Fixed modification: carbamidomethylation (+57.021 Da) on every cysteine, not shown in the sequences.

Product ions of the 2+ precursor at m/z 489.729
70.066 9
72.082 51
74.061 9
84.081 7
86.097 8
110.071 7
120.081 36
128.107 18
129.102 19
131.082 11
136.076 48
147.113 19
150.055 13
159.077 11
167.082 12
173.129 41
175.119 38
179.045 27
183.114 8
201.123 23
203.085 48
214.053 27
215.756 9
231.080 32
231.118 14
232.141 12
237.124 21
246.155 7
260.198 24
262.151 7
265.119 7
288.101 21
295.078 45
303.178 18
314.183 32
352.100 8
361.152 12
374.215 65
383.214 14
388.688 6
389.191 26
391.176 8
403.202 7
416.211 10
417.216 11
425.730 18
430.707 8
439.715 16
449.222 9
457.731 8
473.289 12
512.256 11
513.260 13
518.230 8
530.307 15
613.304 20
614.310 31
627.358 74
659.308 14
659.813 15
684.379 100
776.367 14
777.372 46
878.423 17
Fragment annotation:
70.066,imm(P)
72.082,imm(V)
175.119,y1
231.080,b2-64
232.141,y2
288.101,b3-64
295.078,b2
303.178,y3
314.183,y7^2+
352.100,b3
374.215,y4
416.211,y9^2+
457.731,precursor-64^2+
473.289,y5
530.307,y6
627.358,y7
684.379,y8
Leading candidate: M(ox)M(ox)GPGVAAGR
Chance of being right: 0.99
Chemical formula: C38H67N13O13S2
Calculated monoisotopic mass: 977.4423 Da
Bonds covered: 9 of 9
From protein: RRM domain-containing protein (Esi_0079_0044, D7G6S0)
Residues: 253-262
Species: Ectocarpus siliculosus
Neutral mass: 977.443 Da

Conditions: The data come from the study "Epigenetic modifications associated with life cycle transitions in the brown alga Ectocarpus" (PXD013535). The sample analysed here came from Ectocarpus siliculosus. The sample: strain: Ec32; material: histones from isolated nuclei; extract: acid-extracted histones, SDS-PAGE gel band, protease digest. Protein cleavage by trypsin. How were the spectra acquired? On Q Exactive HF-X, using HCD.